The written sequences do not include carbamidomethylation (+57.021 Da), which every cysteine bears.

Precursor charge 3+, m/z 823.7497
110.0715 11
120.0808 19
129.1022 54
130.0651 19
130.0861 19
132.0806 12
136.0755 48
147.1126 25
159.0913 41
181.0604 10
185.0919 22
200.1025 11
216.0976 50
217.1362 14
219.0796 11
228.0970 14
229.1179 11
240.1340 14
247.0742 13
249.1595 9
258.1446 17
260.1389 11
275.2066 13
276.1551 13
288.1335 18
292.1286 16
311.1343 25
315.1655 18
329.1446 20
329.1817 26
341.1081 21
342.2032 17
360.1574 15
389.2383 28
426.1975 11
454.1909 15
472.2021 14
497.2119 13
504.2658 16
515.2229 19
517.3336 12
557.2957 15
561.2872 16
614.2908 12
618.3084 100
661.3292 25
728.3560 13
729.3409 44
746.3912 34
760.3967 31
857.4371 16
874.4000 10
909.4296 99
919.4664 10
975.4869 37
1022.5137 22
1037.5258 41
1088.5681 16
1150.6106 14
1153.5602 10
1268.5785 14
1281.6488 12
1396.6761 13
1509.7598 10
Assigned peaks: y1-H2O+ (129.1022), y1-NH3+ (130.0861), immonium Y (136.0755), y1+ (147.1126), immonium W (159.0913), internal SQ (216.0976), internal DM-CO (219.0796), internal LD (229.1179), internal DM (247.0742), y2-H2O+ (258.1446), internal TW-CO (260.1389), y2+ (276.1551), internal TW (288.1335), internal YQ (292.1286), internal VSQ (315.1655), internal SQI (329.1817), internal ILD (342.2032), internal LDM (360.1574), y3+ (389.2383), y4+ (504.2658), y5+ (561.2872), y6+ (618.3084), b6+ (661.3292), y7-H2O+ (728.3560), y7-NH3+ (729.3409), b7+ (760.3967), y8+ (909.4296), b9+ (975.4869), y9+ (1022.5137), b10+ (1088.5681), y10+ (1153.5602), y11+ (1268.5785)
Candidates:
1. KSGTTWVSQILDMIYQGGDLEK (confident, 99%)
Modified residues: none
Calculated monoisotopic mass: 2468.2257 Da
Error: +0.6 ppm
Matched intensity: 64%
Backbone bonds with an ion: 14 of 21
Precursor neutral mass: 2468.227 Da
Order not fixed by the main ion series: K1-W6, S8-Q9, Y15-Q16

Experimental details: Derived from Homo sapiens. For these spectra the fragmentation method was HCD.